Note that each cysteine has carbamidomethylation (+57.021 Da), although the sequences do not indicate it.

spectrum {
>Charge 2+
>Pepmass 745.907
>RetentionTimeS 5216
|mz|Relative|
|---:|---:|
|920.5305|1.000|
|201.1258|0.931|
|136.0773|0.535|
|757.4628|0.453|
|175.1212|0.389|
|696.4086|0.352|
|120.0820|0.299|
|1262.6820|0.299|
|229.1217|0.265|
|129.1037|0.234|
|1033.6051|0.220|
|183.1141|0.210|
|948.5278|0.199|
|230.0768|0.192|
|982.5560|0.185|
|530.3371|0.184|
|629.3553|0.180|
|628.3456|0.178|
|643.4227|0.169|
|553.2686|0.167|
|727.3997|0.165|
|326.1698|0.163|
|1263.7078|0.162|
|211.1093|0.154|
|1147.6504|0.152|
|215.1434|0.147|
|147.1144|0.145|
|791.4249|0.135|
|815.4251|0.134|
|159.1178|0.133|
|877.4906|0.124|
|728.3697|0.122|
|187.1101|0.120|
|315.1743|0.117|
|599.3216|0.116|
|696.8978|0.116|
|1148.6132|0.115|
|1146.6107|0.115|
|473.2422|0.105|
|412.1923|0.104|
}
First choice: EVDNLYNIEILR, probability 0.99
Modifications: none | Molecular formula: C66H107N17O22 | Theoretical neutral mass: 1489.7777 Da | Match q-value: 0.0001 | Source protein: Borealin (CDCA8, Q53HL2) | Species: Homo sapiens | Measured neutral mass: 1489.799 Da | Order not shown by the fragments: E1-V2, E9-L11
Explained peaks:
ion	m/z
Imm-Y	136.0773
y1	175.1212
a2	201.1258
b2-H2O	211.1093
b2	229.1217
y4	530.3371
b5-H2O	553.2686
y5	643.4227
y6	757.4628
y7	920.5305
y8	1033.6051
y9	1147.6504
y10	1262.6820

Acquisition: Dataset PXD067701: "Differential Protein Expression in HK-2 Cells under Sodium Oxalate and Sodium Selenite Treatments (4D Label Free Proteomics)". The analysed material came from Homo sapiens. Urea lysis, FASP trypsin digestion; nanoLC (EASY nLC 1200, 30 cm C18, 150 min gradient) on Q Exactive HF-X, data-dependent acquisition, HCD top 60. Experimental condition: strain: HK-2; material: cells. Proteins were cut into peptides with trypsin. Fragmented by HCD.